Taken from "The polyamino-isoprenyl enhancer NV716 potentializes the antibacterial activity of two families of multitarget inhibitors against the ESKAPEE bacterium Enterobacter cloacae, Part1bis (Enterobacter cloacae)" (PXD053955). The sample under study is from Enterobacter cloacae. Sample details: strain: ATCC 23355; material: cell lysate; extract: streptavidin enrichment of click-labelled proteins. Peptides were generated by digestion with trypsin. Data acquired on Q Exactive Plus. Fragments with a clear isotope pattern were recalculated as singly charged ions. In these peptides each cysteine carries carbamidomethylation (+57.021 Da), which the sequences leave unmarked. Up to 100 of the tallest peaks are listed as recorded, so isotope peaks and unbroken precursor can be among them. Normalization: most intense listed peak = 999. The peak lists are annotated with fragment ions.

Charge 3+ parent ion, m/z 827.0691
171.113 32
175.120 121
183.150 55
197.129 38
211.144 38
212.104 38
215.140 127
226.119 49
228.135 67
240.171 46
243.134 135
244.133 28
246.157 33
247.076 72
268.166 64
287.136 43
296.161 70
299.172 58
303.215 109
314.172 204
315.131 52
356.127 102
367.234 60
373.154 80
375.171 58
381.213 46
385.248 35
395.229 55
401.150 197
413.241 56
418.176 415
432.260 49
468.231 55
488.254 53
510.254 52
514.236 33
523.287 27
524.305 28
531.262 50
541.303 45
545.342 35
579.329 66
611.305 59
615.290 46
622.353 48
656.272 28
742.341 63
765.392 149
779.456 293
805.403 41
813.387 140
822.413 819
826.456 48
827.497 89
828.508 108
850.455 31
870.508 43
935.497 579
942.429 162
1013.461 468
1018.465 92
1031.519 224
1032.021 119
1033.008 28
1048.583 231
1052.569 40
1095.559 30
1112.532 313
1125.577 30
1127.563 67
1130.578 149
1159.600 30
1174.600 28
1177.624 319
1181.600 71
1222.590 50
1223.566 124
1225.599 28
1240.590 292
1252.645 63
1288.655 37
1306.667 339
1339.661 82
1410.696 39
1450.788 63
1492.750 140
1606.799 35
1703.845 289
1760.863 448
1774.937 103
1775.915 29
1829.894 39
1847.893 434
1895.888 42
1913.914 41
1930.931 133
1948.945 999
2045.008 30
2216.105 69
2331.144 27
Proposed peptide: no confident match